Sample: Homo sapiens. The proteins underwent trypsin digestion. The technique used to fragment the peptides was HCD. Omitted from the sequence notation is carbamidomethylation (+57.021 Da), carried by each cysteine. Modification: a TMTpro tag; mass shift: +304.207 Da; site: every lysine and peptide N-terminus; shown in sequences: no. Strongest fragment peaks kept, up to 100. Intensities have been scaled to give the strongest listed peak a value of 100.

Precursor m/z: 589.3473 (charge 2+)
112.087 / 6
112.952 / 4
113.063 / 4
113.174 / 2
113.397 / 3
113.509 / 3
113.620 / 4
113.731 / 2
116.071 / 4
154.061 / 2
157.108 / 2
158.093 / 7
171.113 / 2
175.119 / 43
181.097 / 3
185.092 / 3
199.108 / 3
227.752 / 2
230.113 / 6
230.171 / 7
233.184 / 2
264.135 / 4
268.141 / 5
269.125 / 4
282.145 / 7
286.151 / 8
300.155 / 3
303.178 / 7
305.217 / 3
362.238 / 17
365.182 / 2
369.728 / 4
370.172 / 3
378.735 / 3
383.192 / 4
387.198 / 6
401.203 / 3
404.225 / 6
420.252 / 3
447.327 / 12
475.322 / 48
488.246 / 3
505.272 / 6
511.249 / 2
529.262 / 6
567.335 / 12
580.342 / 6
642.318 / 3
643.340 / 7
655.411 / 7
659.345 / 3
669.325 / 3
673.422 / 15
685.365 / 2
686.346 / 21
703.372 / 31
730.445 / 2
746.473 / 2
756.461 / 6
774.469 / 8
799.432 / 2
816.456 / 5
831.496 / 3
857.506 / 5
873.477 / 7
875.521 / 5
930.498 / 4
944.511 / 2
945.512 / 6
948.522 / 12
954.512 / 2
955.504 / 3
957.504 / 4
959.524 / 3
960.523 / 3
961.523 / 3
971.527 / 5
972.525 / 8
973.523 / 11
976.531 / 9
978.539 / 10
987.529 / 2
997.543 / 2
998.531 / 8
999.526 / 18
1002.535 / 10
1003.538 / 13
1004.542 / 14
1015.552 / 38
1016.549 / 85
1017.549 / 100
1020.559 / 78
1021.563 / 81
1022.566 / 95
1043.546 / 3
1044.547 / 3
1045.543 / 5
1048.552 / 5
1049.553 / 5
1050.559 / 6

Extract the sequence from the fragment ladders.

Precursor: m/z 589.3473; charge: 2+; neutral mass: 1176.680 Da.

y series read C-terminus first; origin at water plus a proton (19.018):
y1 175.119: +156.101 = R
y2 303.178: +128.059 = Q
y3 404.225: +101.047 = T
y4 505.272: +101.047 = T
y6 703.372: +198.100 = possibly P + T (order not shown)
y7 816.456: +113.084 = L/I
From the last y ion to the whole peptide (MH+): 361.23 = G with the terminal +304.21

For the b series, read from the N-terminus and start from a proton (1.007):
b1 362.238: +361.231 = G with the terminal +304.21
b2 475.322: +113.084 = L/I
b4 673.422: +198.100 = possibly P + T (order not shown)
b5 774.469: +101.047 = T
b6 875.521: +101.052 = T
Last b ion to MH+ minus water: 284.16 = possibly Q + R (order not shown)

These steps get as far as GL(198.100 Da)TTQR, leaving the gaps open. Mass does not tell L from I, so L stands for either.

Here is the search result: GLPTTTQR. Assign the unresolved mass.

PT weighs 198.100, for the gap of 198.100.
Whole peptide: calculated 1176.679 Da, measured 1176.680.

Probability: 0.99
Peak annotations:
112.087	R-NH3 immonium
157.108	y1-H2O
158.093	y1-NH3
175.119	y1
282.145	int(PTT-H2O)
286.151	y2-NH3
300.155	int(PTT)
303.178	y2
305.217	tag ion
362.238	b1
387.198	y3-NH3
401.203	int(PTTT)
404.225	y3
447.327	a2
475.322	b2
488.246	y4-NH3
505.272	y4
529.262	int(PTTTQ)
580.342	precursor-H2O++
655.411	b4-H2O
673.422	b4
685.365	y6-H2O
686.346	y6-NH3
703.372	y6
746.473	a5
756.461	b5-H2O
774.469	b5
799.432	y7-NH3
816.456	y7
857.506	b6-H2O
875.521	b6